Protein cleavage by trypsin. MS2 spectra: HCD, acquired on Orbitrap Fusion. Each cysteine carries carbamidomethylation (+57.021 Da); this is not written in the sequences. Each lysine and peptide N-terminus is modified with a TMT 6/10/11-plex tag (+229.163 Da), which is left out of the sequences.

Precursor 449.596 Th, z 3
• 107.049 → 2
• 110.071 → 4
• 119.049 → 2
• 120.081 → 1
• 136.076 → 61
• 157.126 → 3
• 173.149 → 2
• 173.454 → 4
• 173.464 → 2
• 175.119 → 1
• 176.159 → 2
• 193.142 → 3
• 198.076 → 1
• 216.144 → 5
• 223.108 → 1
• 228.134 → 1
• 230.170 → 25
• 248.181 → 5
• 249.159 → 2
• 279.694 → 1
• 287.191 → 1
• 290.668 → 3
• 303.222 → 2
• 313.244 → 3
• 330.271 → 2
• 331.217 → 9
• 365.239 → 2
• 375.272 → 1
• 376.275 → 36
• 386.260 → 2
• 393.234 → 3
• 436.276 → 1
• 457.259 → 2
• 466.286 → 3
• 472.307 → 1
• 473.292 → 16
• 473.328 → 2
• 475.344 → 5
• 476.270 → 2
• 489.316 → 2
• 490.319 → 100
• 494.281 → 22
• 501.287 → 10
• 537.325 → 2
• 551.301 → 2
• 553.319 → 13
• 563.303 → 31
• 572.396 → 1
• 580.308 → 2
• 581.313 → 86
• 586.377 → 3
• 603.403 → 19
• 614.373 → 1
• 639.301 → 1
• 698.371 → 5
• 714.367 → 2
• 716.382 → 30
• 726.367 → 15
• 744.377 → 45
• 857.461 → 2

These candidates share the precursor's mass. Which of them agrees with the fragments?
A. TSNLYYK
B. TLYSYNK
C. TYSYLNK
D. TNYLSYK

Answer C: TYSYLNK. A count of matched b and y ions gives 2 for A, 4 for B, 8 for C and 2 for D.

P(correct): 0.99
Ions assigned: [(376.275, "y1"), (490.319, "y2"), (603.403, "y3"), (331.217, "b1"), (494.281, "b2"), (581.313, "b3"), (744.377, "b4"), (857.461, "b5"), (472.307, "y2-H2O"), (473.292, "y2-NH3"), (586.377, "y3-NH3"), (476.270, "b2-H2O"), (563.303, "b3-H2O"), (726.367, "b4-H2O"), (303.222, "a1"), (466.286, "a2"), (553.319, "a3"), (716.382, "a4"), (228.134, "internal-LN"), (136.076, "Y immonium"), (230.170, "tag ion")]